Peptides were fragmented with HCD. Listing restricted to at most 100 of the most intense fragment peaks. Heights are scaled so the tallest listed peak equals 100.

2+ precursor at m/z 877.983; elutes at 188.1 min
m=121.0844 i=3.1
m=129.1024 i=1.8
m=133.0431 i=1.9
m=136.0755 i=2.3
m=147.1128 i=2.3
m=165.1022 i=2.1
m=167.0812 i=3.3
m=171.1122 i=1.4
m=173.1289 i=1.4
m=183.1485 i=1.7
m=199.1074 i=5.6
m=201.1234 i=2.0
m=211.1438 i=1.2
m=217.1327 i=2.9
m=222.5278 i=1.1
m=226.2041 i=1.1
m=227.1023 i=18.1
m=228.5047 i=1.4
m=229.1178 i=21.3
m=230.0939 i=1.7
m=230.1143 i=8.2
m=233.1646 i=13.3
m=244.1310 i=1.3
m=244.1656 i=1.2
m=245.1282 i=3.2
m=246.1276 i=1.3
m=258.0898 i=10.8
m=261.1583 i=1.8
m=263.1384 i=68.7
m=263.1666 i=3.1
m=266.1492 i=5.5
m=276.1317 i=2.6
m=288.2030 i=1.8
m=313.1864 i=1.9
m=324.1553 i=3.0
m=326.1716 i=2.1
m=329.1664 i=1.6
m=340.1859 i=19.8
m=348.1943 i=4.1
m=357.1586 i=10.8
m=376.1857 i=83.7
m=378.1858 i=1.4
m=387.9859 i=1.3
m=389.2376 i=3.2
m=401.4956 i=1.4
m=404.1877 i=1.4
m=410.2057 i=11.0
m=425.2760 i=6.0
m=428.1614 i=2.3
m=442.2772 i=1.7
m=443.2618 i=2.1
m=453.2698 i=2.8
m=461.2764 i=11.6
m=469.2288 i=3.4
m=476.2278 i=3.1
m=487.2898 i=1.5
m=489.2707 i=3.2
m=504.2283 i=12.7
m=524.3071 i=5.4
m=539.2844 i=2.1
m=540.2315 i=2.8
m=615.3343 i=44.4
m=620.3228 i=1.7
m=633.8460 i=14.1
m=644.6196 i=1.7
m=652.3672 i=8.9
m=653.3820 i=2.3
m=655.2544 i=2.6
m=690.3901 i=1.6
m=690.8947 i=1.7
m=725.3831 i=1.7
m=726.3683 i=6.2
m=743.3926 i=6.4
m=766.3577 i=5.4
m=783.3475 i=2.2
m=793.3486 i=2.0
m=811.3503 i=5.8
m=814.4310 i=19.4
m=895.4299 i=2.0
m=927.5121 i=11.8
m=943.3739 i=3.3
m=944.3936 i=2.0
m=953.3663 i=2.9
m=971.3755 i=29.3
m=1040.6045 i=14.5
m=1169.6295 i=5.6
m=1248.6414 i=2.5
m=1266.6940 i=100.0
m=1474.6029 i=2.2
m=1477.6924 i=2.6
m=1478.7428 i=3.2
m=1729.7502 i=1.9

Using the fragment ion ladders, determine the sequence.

Taking the precursor at m/z 877.983 with its charge of 2+, we get a neutral mass of 1753.951 Da.

y series | from C-terminus | start H2O + H+ (19.018):
y1 147.1128: +128.0950 = K
y3 389.2376: +242.1248 = a gap that could be E + L/I, or K + N
y5 615.3343: +226.0967 = a gap that could be E + P
y6 743.3926: +128.0583 = Q
y7 814.4310: +71.0384 = A
y8 927.5121: +113.0811 = L/I
y9 1040.6045: +113.0924 = L/I
y10 1169.6295: +129.0250 = E
y11 1266.6940: +97.0645 = P
What is left from the last y ion to MH+: 488.26 = an open gap

b series read N-terminus first; origin at a proton (1.007):
b2 229.1178: +228.1105 = a gap that could be D + L/I, or E + V, or M + P
b3 376.1857: +147.0679 = F
b4 489.2707: +113.0850 = L/I

Together the steps give <228.1105>FLPELLAQ<226.0967><242.1248>K, with each open stretch written as its mass. L is written for L/I.

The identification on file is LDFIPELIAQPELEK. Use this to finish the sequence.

- LD: calculated 228.111, observed 228.1105
- PE: calculated 226.095, observed 226.0967
- LE: calculated 242.127, observed 242.1248
Total: 1753.950 Da calculated, 1753.951 Da from the precursor.

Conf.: high
What each peak is: 129.10: y1-18 | 147.11: y1 | 183.15: int. IP-28 | 199.11: int. PE-28 | 201.12: a2 | 211.14: int. IP | 227.10: int. PE | 229.12: b2 | 233.16: int. FI-28 | 261.16: int. FI | 313.19: int. IAQ | 340.19: int. IPE | 348.19: a3 | 376.19: b3 | 389.24: y3 | 453.27: int. IPEL | 461.28: a4 | 469.23: int. PELE | 489.27: b4 | 524.31: int. PELIA | 615.33: y5 | 633.85: y11^2+ | 652.37: int. PELIAQ | 690.39: y12^2+ | 690.89: y12^2+ iso1 | 725.38: y6-18 | 726.37: y6-17 | 743.39: y6 | 814.43: y7 | 927.51: y8 | 1040.60: y9 | 1169.63: y10 | 1266.69: y11